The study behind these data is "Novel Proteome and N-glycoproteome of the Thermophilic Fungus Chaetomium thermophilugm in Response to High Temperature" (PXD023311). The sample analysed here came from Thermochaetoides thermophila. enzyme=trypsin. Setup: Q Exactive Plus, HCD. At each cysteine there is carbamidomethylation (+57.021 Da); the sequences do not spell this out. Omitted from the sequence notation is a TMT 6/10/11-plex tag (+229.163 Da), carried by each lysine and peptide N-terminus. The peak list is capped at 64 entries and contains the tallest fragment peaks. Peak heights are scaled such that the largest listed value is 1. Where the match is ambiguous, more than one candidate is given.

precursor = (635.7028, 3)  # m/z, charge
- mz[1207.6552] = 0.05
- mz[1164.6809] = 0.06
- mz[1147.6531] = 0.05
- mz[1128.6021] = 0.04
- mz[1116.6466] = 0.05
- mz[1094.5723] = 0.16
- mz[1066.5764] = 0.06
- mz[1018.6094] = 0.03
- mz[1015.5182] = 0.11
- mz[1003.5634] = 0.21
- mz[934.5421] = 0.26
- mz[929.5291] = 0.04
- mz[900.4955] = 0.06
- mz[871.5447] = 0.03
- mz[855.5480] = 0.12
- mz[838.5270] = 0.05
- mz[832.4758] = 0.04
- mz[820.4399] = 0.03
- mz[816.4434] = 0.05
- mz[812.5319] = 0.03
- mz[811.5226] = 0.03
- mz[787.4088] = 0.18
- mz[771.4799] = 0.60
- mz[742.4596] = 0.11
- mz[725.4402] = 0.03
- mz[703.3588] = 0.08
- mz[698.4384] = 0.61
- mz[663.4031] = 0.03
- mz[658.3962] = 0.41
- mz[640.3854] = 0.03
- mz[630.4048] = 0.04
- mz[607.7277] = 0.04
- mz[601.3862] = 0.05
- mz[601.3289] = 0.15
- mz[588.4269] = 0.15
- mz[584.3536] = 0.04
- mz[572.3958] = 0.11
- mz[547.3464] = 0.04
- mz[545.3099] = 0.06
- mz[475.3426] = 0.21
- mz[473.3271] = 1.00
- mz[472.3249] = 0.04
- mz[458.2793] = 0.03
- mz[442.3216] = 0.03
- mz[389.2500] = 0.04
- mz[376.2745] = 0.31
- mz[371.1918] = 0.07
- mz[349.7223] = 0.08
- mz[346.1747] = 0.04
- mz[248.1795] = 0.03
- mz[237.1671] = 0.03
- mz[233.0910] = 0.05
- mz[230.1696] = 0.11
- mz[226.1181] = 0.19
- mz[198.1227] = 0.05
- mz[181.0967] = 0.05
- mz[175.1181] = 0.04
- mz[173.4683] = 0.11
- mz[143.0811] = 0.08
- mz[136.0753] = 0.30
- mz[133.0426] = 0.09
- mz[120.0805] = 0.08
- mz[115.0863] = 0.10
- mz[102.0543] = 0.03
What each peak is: 376.2745 is y1 +K, 473.3271 is y2 +P, 237.1671 is y2++, 601.3862 is y3 +Q, 698.4384 is y4 +P, 349.7223 is y4++, 811.5226 is y5 +L, 458.2793 is b2 +EV, 545.3099 is b3 +S, 658.3962 is b4 +L, 771.4799 is b5 +L, 934.5421 is b6 +Y, 1094.5723 is b7 +C, 1207.6552 is b8 +L, 584.3536 is y3-NH3, 640.3854 is b4-H2O, 630.4048 is a4, 1066.5764 is a7, 198.1227 is PQ-CO internal, 226.1181 is PQ internal, 102.0543 is E immonium, 133.0426 is C(cam) immonium, 136.0753 is Y immonium, 230.1696 is whole tag, 812.5319 is y5 13C
Best match: EVSLLYCLPQPK
Match confidence: 99%
Mods: only the fixed ones
Precursor mass error: +1.0 ppm
Matched intensity: 62%
Protein match: NAD-specific glutamate dehydrogenase (CTHT_0027020, G0S6V6)
Location: 390-401
Order taken from the database: E1-V2